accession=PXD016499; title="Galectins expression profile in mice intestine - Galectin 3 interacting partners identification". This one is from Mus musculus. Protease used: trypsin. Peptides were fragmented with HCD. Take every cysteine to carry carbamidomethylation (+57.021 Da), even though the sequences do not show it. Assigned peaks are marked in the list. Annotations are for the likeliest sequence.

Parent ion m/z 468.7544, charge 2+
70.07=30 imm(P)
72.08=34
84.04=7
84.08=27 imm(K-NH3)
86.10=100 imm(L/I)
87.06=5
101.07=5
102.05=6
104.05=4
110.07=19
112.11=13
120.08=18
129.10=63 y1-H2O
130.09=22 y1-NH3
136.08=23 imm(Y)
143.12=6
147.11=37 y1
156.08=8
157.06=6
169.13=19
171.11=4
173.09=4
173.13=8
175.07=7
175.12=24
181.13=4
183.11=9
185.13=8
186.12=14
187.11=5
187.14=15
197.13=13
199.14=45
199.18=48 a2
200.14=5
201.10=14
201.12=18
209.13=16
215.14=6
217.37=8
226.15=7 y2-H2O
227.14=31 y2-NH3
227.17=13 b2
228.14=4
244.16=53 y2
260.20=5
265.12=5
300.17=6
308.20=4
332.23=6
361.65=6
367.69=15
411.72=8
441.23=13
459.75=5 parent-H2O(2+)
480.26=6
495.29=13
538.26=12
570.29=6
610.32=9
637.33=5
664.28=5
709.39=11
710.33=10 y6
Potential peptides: {"LIYTSDPK": "90%"}
Calculated monoisotopic mass: 935.4964 Da; Share of listed intensity explained: 47%; Species: Mus musculus; Precursor neutral mass: 935.494 Da; Residues the ladder does not order: Y3-D6